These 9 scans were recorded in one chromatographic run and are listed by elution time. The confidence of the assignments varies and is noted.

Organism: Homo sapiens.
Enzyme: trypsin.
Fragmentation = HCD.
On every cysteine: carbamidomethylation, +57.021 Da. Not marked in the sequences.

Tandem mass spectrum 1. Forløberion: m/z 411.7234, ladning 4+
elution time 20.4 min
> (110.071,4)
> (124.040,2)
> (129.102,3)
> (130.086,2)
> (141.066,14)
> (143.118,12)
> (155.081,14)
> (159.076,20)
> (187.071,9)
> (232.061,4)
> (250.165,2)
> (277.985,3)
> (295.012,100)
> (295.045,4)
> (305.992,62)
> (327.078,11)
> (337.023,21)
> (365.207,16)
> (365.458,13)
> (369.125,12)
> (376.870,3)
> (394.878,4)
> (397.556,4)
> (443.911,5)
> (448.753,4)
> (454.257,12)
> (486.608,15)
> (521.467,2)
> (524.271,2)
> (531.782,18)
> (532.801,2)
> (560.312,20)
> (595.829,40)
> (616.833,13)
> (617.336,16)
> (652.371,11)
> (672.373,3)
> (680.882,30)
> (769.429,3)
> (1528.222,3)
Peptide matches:
- GEPGIAGHRGPTGRPGK (prob. 0.90)
Source protein: Acetylcholinesterase collagenic tail peptide (COLQ, Q9Y215)
Interpreted peaks: {"769.429": "y8", "560.312": "y11^2+", "595.829": "y12^2+", "397.556": "y12^3+", "652.371": "y13^2+", "680.882": "y14^2+", "454.257": "y14^3+", "486.608": "y15^3+", "365.207": "y15^4+", "187.071": "b2", "129.102": "y1-H2O", "130.086": "y1-NH3", "672.373": "y14-NH3^2+", "159.076": "a2", "110.071": "Imm-H", "365.458": "y15^4+ M+1"}

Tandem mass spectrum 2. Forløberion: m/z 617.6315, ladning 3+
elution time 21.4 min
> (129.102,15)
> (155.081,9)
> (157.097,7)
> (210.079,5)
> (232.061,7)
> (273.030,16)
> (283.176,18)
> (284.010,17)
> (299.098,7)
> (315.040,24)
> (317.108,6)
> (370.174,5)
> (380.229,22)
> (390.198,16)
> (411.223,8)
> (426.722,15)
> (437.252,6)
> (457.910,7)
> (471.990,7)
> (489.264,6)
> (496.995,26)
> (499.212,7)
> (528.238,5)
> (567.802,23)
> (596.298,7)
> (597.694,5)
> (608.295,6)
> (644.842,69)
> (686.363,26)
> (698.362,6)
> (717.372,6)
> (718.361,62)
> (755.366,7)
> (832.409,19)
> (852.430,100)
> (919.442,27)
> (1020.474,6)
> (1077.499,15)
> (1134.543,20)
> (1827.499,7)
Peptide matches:
- GDSGVM[+15.9949]GPPGKPGPSGQPGR (prob. 0.90)
Source protein: Acetylcholinesterase collagenic tail peptide (COLQ, Q9Y215)
Interpreted peaks: {"698.362": "y7", "755.366": "y8", "852.430": "y9", "426.722": "y9^2+", "567.802": "y12^2+", "644.842": "y14^2+", "718.361": "y15^2+", "317.108": "b4", "686.363": "y15-CH4SO^2+", "299.098": "b4-H2O", "499.212": "b6-CH4SO", "596.298": "precursor-CH4SO^3+", "129.102": "int GV-CO", "155.081": "int GP", "157.097": "int GV", "283.176": "int PGK", "370.174": "int PSGQ", "380.229": "int PPGK", "437.252": "int PGKPG"}

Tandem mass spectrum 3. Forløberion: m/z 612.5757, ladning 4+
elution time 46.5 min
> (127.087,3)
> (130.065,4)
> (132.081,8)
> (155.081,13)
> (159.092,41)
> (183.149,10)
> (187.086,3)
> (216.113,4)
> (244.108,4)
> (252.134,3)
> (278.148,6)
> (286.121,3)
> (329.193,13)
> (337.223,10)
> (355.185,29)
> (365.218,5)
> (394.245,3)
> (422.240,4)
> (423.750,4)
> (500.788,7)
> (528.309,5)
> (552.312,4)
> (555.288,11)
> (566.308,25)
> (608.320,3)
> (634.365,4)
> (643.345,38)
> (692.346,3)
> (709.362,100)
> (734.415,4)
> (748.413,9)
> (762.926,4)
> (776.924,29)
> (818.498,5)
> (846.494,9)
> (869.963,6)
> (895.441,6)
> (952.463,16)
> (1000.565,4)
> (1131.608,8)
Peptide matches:
- KGRPGPPGVPGMPGPIGWPGPEGPR (prob. 0.90)
Source protein: Acetylcholinesterase collagenic tail peptide (COLQ, Q9Y215)
Interpreted peaks: {"329.193": "y3", "555.288": "y5", "278.148": "y5^2+", "709.362": "y7", "355.185": "y7^2+", "895.441": "y8", "952.463": "y9", "846.494": "b9", "423.750": "b9^2+", "1000.565": "b11", "500.788": "b11^2+", "1131.608": "b12", "566.308": "b12^2+", "643.345": "b14^2+", "748.413": "b16^2+", "776.924": "b17^2+", "869.963": "b18^2+", "818.498": "a9", "608.320": "precursor-NH3^4+", "127.087": "int PG-CO", "155.081": "int PG", "216.113": "int GW-CO", "244.108": "int GW", "252.134": "int PGP", "286.121": "int PGM", "365.218": "int PGPI", "422.240": "int PGPIG", "159.092": "Imm-W"}

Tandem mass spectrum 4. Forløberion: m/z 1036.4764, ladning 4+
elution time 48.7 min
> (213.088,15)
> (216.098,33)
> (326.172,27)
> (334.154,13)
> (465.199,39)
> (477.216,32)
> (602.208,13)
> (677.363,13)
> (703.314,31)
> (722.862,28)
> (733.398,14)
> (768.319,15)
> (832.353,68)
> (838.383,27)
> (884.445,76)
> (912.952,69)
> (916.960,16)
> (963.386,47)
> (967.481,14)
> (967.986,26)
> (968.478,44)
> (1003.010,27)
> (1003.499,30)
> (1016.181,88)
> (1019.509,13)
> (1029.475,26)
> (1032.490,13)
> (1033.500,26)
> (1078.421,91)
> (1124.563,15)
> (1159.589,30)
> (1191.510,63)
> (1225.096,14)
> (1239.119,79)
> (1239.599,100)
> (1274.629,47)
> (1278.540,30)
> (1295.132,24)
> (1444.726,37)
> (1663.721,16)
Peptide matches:
- MLFSPEEMDLSQEQPLDAQ[+0.9840]QGPPEPAQESLSGSESKPK (prob. 0.15)
- MLFSPEEMDLSQEQPLDAQQ[+0.9840]GPPEPAQESLSGSESKPK (prob. 0.15)
- MLFSPEEMDLSQEQPLDAQQGPPEPAQESLSGSESKPK via the M+1 peak (prob. 0.10)
- MLFSPEEMDLSQ[+0.9840]EQPLDAQQGPPEPAQESLSGSESKPK (prob. 0.10)
Interpreted peaks for the leading candidate: {"1444.726": "y14", "722.862": "y14^2+", "884.445": "y17^2+", "912.952": "y18^2+", "1239.599": "y24^2+", "967.986": "y19-H2O^2+", "968.478": "y19-NH3^2+", "1032.490": "y20-H2O^2+", "1295.132": "y25-NH3^2+", "326.172": "int PLD", "602.208": "int PEEMD"}

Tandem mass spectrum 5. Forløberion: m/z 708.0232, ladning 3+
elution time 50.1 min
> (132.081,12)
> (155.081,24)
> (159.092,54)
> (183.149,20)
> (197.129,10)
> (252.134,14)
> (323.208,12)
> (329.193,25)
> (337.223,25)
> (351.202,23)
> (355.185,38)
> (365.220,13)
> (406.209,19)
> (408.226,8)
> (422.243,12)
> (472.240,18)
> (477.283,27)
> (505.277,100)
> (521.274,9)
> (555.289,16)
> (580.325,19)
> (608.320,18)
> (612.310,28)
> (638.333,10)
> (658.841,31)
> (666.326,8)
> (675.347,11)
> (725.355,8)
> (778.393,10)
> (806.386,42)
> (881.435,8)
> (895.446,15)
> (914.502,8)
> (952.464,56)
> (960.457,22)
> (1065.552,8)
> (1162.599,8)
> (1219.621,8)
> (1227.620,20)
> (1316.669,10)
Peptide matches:
- PGPPGVPGM[+15.9949]PGPIGWPGPEGPR (prob. 0.99)
Source protein: Acetylcholinesterase collagenic tail peptide (COLQ, Q9Y215)
Interpreted peaks: {"329.193": "y3", "555.289": "y5", "612.310": "y6", "355.185": "y7^2+", "895.446": "y8", "952.464": "y9", "1065.552": "y10", "1162.599": "y11", "1219.621": "y12", "1316.669": "y13", "658.841": "y13^2+", "155.081": "b2", "252.134": "b3", "406.209": "b5", "505.277": "b6", "806.386": "b9", "960.457": "b11", "1227.620": "b14", "477.283": "a6", "778.393": "a9", "197.129": "int VP", "351.202": "int PPGV", "365.220": "int PGPI", "408.226": "int PGVPG", "422.243": "int PGPIG", "608.320": "int PGPIGW", "159.092": "Imm-W"}

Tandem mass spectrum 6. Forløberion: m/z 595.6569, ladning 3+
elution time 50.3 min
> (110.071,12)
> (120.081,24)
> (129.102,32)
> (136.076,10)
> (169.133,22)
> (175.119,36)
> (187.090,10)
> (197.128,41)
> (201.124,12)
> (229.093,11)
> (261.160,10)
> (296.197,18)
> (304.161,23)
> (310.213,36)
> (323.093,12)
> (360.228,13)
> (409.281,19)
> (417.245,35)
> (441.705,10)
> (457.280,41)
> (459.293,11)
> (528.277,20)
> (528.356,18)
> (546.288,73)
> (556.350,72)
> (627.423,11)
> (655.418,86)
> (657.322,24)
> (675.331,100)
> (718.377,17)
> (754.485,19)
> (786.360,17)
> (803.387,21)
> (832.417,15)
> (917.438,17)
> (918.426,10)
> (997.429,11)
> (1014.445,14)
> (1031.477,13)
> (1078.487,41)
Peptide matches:
- VPVIFVVNNQEELER (prob. 0.99)
Source protein: Acetylcholinesterase collagenic tail peptide (COLQ, Q9Y215)
Interpreted peaks: {"175.119": "y1", "304.161": "y2", "417.245": "y3", "546.288": "y4", "675.331": "y5", "803.387": "y6", "917.438": "y7", "1031.477": "y8", "197.128": "b2", "296.197": "b3", "409.281": "b4", "556.350": "b5", "655.418": "b6", "754.485": "b7", "528.277": "y4-H2O", "657.322": "y5-H2O", "786.360": "y6-NH3", "1014.445": "y8-NH3", "169.133": "a2", "528.356": "a5", "627.423": "a6", "229.093": "int NN", "261.160": "int IF", "310.213": "int PVI", "360.228": "int VIF", "457.280": "int PVIF", "459.293": "int VIFV", "120.081": "Imm-F"}

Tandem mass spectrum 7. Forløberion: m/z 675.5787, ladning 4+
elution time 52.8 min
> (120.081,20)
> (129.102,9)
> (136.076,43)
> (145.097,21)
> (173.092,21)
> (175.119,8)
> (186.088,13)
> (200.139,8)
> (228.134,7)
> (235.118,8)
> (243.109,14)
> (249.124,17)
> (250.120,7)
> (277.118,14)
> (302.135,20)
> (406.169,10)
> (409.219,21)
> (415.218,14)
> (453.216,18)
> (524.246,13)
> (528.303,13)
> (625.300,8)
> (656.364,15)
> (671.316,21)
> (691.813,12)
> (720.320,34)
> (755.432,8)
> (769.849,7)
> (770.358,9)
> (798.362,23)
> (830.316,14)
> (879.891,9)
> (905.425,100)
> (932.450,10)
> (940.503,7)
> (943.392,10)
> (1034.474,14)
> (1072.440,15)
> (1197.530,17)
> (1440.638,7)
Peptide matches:
- TAELLQVANYGVGGQYEPHFDFSR via the M+1 peak (prob. 0.90)
Source protein: Prolyl 4-hydroxylase subunit alpha-2 (P4HA2, O15460)
Interpreted peaks: {"175.119": "y1", "409.219": "y3", "524.246": "y4", "671.316": "y5", "905.425": "y7", "453.216": "y7^2+", "1034.474": "y8", "1197.530": "y9", "691.813": "y11^2+", "720.320": "y12^2+", "769.849": "y13^2+", "798.362": "y14^2+", "879.891": "y15^2+", "173.092": "b2", "302.135": "b3", "415.218": "b4", "528.303": "b5", "656.364": "b6", "755.432": "b7", "940.503": "b9", "145.097": "a2", "186.088": "int AN", "200.139": "int QV-CO", "228.134": "int QV", "235.118": "int PH", "243.109": "int GGQ", "406.169": "int ANYG", "120.081": "Imm-F", "136.076": "Imm-Y", "770.358": "y13^2+ M+1"}

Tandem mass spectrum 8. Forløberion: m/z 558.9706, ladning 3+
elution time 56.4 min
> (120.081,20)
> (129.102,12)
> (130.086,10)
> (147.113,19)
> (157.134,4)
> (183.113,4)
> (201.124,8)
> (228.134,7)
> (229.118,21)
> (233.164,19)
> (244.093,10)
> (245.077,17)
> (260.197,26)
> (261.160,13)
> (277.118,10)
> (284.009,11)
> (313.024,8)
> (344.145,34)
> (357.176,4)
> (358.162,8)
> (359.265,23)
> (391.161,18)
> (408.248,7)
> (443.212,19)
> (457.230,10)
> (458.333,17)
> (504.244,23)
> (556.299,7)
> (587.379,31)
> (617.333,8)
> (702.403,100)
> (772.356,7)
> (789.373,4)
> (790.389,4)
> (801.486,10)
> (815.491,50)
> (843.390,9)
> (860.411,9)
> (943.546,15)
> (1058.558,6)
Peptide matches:
- IFQN[+0.9840]LDGALDEVVLK (prob. 0.65)
- IFQ[+0.9840]NLDGALDEVVLK (prob. 0.35)
Source protein: Procollagen-lysine,2-oxoglutarate 5-dioxygenase 1 (PLOD1, Q02809)
Interpreted peaks for the leading candidate: {"147.113": "y1", "260.197": "y2", "359.265": "y3", "458.333": "y4", "587.379": "y5", "702.403": "y6", "815.491": "y7", "408.248": "y7^2+", "943.546": "y9", "1058.558": "y10", "261.160": "b2", "504.244": "b4", "617.333": "b5", "789.373": "b7", "860.411": "b8", "129.102": "y1-H2O", "130.086": "y1-NH3", "772.356": "b7-NH3", "843.390": "b8-NH3", "233.164": "a2", "201.124": "int N[+0.9840]L-CO", "229.118": "int N[+0.9840]L", "244.093": "int QN[+0.9840]", "245.077": "int DE", "344.145": "int N[+0.9840]LD", "357.176": "int QN[+0.9840]L", "358.162": "int LDE", "391.161": "int FQN[+0.9840]", "443.212": "int DEVV", "457.230": "int LDEV", "120.081": "Imm-F"}

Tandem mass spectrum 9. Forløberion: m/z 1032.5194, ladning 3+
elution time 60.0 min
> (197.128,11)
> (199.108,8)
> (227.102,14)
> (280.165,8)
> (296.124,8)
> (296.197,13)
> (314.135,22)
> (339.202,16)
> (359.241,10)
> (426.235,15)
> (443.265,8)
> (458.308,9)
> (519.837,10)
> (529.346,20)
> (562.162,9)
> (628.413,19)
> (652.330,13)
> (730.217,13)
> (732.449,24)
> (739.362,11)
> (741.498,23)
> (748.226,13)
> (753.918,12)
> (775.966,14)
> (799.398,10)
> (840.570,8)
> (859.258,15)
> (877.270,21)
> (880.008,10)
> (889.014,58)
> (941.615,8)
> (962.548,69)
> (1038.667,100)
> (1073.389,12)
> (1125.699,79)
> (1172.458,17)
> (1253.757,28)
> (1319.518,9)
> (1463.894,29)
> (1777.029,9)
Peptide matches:
- DSEDDGEEPVVFPESPLQSPTVLVAVLAR (prob. 0.99)
Source protein: Procollagen galactosyltransferase 2 (COLGALT2, Q8IYK4)
Interpreted peaks: {"359.241": "y3", "458.308": "y4", "529.346": "y5", "628.413": "y6", "741.498": "y7", "840.570": "y8", "941.615": "y9", "1038.667": "y10", "519.837": "y10^2+", "1125.699": "y11", "1253.757": "y12", "1463.894": "y14", "732.449": "y14^2+", "775.966": "y15^2+", "1777.029": "y17", "889.014": "y17^2+", "962.548": "y18^2+", "562.162": "b5", "748.226": "b7", "877.270": "b8", "1073.389": "b10", "1172.458": "b11", "1319.518": "b12", "880.008": "y17-H2O^2+", "730.217": "b7-H2O", "859.258": "b8-H2O", "197.128": "int PV", "199.108": "int PT", "227.102": "int EP", "296.124": "int PES-H2O", "296.197": "int PVV", "314.135": "int PES", "339.202": "int PLQ", "426.235": "int SPLQ", "443.265": "int PVVF", "652.330": "int PESPLQ"}